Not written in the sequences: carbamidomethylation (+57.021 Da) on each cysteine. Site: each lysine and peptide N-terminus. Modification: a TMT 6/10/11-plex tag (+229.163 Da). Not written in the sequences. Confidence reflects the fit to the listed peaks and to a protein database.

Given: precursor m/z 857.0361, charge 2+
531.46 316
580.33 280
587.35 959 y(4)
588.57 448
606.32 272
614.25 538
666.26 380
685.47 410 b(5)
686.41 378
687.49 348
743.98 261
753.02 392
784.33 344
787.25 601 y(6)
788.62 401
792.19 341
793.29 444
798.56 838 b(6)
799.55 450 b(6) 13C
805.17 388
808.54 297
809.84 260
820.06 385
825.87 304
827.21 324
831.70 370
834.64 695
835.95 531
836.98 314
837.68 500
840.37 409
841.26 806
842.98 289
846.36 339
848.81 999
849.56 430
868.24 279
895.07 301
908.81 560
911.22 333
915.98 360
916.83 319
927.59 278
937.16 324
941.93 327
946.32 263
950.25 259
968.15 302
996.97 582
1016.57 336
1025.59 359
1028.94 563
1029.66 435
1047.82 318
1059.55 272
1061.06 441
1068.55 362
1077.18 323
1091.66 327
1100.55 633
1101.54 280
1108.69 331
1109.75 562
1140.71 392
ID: GTLIAIQTVGPGK
Probability correct: 0.98
Modified residues: only the fixed ones
Chemical formula: C72[13C]8H139N17[15N]2O21
Monoisotopic mass: 1712.0602 Da
Precursor mass error: -1.5 ppm
Intensity explained: 12%
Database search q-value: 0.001
From protein: Histone-lysine N-methyltransferase SETDB1 (SETDB1, Q15047)
Order not shown by the fragments: G1-A5, T8-V9, G10-K13

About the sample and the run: Sample: Homo sapiens. The enzyme used for digestion was trypsin. Fragmentation: CID; instrument: Orbitrap Fusion. MS2 resolution: low (0.5 m/z tolerance).